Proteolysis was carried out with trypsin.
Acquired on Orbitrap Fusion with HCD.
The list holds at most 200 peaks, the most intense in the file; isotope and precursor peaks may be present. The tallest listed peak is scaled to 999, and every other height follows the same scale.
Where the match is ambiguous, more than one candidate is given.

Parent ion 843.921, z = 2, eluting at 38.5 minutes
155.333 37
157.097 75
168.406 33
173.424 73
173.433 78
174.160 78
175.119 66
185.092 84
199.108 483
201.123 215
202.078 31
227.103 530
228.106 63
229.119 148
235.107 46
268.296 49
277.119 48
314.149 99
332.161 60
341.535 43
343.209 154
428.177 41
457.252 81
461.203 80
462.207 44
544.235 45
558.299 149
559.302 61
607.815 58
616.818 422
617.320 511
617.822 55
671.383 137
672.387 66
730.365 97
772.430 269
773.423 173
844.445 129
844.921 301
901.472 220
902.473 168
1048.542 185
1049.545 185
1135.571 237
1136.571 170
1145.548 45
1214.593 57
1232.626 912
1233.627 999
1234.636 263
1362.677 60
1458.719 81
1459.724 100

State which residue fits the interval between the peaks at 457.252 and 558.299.
Delta = 101.047; match: threonine (T) (residue mass 101.048).

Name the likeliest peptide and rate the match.
VEPEPSFETLTNPAR
How sure: confident
Also possible: none close

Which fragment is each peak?
157.097 (int. PS-CO), 175.119 (y1), 185.092 (int. PS), 199.108 (int. EP-CO), 201.123 (a2), 227.103 (int. EP), 228.106 (int. EP 13C), 229.119 (b2), 235.107 (int. SF), 277.119 (int. FE), 314.149 (int. PSF-H2O), 332.161 (int. PSF), 343.209 (y3), 457.252 (y4), 461.203 (int. EPSF), 462.207 (int. EPSF 13C), 558.299 (y5), 559.302 (y5 13C), 607.815 (y11-H2O++), 616.818 (y11++), 617.320 (y11++ 13C), 617.822 (y11++ 13C2), 671.383 (y6), 672.387 (y6 13C), 772.430 (y7), 901.472 (y8), 902.473 (y8 13C), 1048.542 (y9), 1049.545 (y9 13C), 1135.571 (y10), 1136.571 (y10 13C), 1232.626 (y11), 1233.627 (y11 13C), 1234.636 (y11 13C2), 1458.719 (y13), 1459.724 (y13 13C)

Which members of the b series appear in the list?
b2.

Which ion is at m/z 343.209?
That's y3 at m/z 343.209, in other words the last 3 residues (PAR), charge 1+.